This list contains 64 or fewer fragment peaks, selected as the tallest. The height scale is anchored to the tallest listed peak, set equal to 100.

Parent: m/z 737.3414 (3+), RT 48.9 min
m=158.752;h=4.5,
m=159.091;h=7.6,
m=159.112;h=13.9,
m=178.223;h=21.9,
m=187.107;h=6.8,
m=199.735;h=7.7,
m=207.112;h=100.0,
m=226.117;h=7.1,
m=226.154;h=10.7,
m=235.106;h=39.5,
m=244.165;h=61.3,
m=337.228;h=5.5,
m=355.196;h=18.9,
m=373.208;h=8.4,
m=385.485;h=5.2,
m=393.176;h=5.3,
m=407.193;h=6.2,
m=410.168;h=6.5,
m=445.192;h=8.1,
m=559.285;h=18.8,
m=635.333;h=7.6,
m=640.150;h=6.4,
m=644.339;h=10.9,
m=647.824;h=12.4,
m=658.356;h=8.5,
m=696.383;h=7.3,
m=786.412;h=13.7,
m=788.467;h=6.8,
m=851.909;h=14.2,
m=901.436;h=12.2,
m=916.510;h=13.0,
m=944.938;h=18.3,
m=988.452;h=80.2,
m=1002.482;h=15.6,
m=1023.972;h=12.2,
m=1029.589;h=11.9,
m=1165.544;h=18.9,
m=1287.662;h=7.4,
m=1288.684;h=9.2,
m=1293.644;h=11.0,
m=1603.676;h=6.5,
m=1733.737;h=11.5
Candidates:
* YASGEFFDKYTDQVWEPK: confident, 99%
Formula: C104H140N22O32
Calculated mass: 2209.0004 Da
Precursor error: +0.9 ppm
Explained intensity: 72%
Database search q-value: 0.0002
Protein: Ribonucleoside-diphosphate reductase subunit alpha 1 (nrdE1, P0CG99)
Taxon: Mycolicibacterium smegmatis
Peak labels: 159.091 -> Imm-W, 187.107 -> y3++, 207.112 -> a2, 226.154 -> y2-H2O, 235.106 -> b2, 244.165 -> y2, 355.196 -> y3-H2O, 373.208 -> y3, 407.193 -> internal DKY, 410.168 -> internal FFD, 559.285 -> y4, 658.356 -> y5, 786.412 -> y6, 851.909 -> y13++, 901.436 -> y7, 944.938 -> y15++, 988.452 -> y16++, 1002.482 -> y8, 1023.972 -> y17++, 1165.544 -> y9, 1293.644 -> y10

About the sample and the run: The sample comes from Mycolicibacterium smegmatis. FLAG pull-downs were used to find interaction partners of the essential transcription factor CarD and of ApeB in Mycobacterium smegmatis. Eluates from CarD-FLAG, ApeB-FLAG and untagged wild-type strains were analysed at exponential and stationary growth phase, one run each. Experimental condition: material: cells; genotype: CarD-FLAG; treatment: anhydrotetracycline induction; dose: 1 ng/mL anhydrotetracycline; time: stationary phase (24 h); medium: Middlebrook 7H9 with 0.2% glycerol and 0.05% Tween 80; extract: anti-FLAG immunoprecipitation eluate. The digestion used trypsin. Instrument: Orbitrap Fusion Lumos (fragmentation by HCD).